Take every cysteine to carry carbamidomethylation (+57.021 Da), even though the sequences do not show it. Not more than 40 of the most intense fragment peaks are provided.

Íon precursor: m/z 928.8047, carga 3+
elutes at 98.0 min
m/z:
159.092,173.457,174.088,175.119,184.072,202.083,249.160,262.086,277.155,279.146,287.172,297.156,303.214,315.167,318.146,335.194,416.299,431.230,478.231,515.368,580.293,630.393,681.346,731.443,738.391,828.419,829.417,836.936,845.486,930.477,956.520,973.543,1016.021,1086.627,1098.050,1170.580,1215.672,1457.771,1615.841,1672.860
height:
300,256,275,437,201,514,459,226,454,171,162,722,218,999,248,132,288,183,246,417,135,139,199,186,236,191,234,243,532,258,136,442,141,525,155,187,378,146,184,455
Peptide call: NSIYLYTAWGGTNQELQNTDVLKR
Assignment confidence: very strong
Theoretical neutral mass: 2783.3879 Da; Matched intensity: 78%; Backbone bonds with an ion: 17 of 23; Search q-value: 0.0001
Interpreted peaks: 175.119 y1, 303.214 y2, 416.299 y3, 515.368 y4, 630.393 y5, 731.443 y6, 845.486 y7, 973.543 y8, 1086.627 y9, 1215.672 y10, 1457.771 y12, 1615.841 y14, 1672.860 y15, 836.936 y15^2+, 1016.021 y18^2+, 202.083 b2, 315.167 b3, 478.231 b4, 956.520 y8-NH3, 828.419 y15-NH3^2+, 184.072 b2-H2O, 297.156 b3-H2O, 174.088 a2, 287.172 a3, 249.160 IY-CO internal, 277.155 IY internal, 159.092 immonium W

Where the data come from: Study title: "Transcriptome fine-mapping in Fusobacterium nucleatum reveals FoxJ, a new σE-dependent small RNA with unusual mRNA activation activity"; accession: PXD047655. organism=Fusobacterium nucleatum subsp. nucleatum ATCC 23726. Sample details: strain: ATCC 23726; material: cells; genome: NZ_CP028109.1. The enzyme used for digestion was trypsin. Fragmentation was carried out by HCD, with Orbitrap Fusion as the instrument.